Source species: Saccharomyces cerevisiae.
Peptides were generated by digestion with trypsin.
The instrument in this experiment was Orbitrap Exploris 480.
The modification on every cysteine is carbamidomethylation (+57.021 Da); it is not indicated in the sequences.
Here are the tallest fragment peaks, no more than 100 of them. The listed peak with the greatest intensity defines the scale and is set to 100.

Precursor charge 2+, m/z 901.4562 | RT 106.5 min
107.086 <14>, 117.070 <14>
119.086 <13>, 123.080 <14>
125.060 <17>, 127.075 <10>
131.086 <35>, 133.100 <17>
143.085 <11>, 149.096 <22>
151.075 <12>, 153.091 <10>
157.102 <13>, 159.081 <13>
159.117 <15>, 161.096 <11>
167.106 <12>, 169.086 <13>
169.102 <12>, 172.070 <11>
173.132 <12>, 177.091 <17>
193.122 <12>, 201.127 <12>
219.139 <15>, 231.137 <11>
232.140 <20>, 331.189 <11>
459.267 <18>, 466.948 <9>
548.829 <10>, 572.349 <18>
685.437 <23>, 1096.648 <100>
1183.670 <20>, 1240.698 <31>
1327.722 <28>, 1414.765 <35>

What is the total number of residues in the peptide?
Its length is 18 residues.

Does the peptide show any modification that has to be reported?
No reportable modification.

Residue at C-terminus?
The residue is arginine (R).

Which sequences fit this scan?
GNSESSGSPNSLLLNIGR (firm)

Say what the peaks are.
232.140	y(2)+
459.267	y(4)+
572.349	y(5)+
685.437	y(6)+
1096.648	y(10)+
548.829	y(10)++
1183.670	y(11)+
1240.698	y(12)+
1327.722	y(13)+
1414.765	y(14)+
172.070	b(2)+

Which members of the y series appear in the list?
y2, y4, y5, y6, y10, y11, y12, y13 and y14.

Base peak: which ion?
The peak at m/z 1096.648 is the ion y(10)+, which here means the last 10 residues (PNSLLLNIGR), charge 1+.

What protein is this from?
Prohibitin-1 (PHB1, P40961), residues 270 to 287.

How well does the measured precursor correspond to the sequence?
Calculated m/z: 901.4556; error: +0.7 ppm.